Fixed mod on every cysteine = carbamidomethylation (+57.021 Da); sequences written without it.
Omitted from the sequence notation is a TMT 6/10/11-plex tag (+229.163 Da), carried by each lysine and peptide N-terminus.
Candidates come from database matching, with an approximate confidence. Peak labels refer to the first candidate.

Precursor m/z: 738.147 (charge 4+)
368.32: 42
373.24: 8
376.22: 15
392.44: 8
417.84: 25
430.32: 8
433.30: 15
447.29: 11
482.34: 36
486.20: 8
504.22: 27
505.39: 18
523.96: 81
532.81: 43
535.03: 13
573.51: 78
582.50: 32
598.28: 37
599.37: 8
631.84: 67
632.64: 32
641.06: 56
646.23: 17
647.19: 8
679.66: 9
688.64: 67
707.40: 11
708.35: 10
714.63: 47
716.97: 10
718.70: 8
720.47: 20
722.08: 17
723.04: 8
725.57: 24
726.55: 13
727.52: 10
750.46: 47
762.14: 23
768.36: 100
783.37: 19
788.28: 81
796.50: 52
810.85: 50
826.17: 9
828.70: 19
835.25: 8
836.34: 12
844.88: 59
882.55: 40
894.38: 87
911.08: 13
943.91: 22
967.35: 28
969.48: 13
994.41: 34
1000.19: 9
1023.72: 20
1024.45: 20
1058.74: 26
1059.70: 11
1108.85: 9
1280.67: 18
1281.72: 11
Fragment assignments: 373.24 y3 | 486.20 y4 | 646.23 y5 | 783.37 y6 | 392.44 y6^2 | 969.48 y7 | 535.03 y8^2 | 1280.67 y10 | 641.06 y10^2 | 714.63 y11^2 | 788.28 y12^2 | 844.88 y13^2 | 894.38 y14^2 | 943.91 y15^2 | 994.41 y16^2 | 1058.74 y17^2 | 430.32 b2 | 598.28 b4 | 368.32 b5^2 | 417.84 b6^2 | 482.34 b7^2 | 532.81 b8^2 | 582.50 b9^2 | 631.84 b10^2 | 688.64 b11^2 | 762.14 b12^2 | 679.66 b11-18^2 | 707.40 a5 | 599.37 b4+i | 647.19 y5+i | 1281.72 y10+i
Ranked matches:
  TVPAHVETVVLFFPDVWHCLPTR	confident, 99%
Modified residues: only the fixed ones
Calculated mass: 2948.5574 Da
Matched intensity: 53%
Bond coverage: 17 of 22
Source protein: Cell division cycle and apoptosis regulator protein 1 (CCAR1, Q8IX12)
Protein's organism: Homo sapiens

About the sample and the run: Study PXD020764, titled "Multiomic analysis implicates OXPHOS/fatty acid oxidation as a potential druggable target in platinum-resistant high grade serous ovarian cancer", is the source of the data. The sample was sourced from Homo sapiens. Experimental condition: material: cells; health: high grade serous ovarian cancer; extract: acetyl-lysine peptide enrichment (acetylome); multiplexed conditions: cell line pairs (platinum-sensitive and resistant), carboplatin 8 h, 24 h or vehicle, plus bridge channel. The digest was prepared with trypsin. Mass spectrometer: Orbitrap Fusion. Fragmentation method: CID. The fragment scans are low resolution (about ±0.5 m/z).